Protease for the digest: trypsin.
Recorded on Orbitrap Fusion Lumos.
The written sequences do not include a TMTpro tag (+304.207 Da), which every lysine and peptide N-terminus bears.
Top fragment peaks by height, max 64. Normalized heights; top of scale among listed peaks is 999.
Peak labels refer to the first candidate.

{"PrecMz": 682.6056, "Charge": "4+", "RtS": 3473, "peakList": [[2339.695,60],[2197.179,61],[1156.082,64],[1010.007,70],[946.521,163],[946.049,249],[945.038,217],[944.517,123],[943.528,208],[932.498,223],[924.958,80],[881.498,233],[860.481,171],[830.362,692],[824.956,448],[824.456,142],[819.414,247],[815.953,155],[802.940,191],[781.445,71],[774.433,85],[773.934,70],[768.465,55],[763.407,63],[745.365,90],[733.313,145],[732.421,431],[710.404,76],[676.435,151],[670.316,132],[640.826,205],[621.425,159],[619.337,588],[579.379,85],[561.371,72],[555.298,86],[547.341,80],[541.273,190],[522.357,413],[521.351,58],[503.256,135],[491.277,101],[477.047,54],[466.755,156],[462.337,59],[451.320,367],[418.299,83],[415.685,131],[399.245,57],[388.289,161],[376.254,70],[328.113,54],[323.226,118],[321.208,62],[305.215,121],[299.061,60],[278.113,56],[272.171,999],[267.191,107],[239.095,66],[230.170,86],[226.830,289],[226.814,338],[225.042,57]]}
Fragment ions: y4 (503.256); y6 (733.313); y7 (830.362); y7(2+) (415.685); y11(2+) (640.826); b2 (547.341); b3 (710.404); b4 (781.445); b11(2+) (773.934); b12(2+) (824.456); b12-NH3(2+) (815.953); whole tag (305.215); b11(2+) isotope (774.433)
Sequence: ELYAVANREPVTIHPDDAQER, probability 0.90
Molecular formula: C112[13C]7H188N32[15N]2O39
Error: -0.6 ppm
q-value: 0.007
Measured neutral mass: 2726.393 Da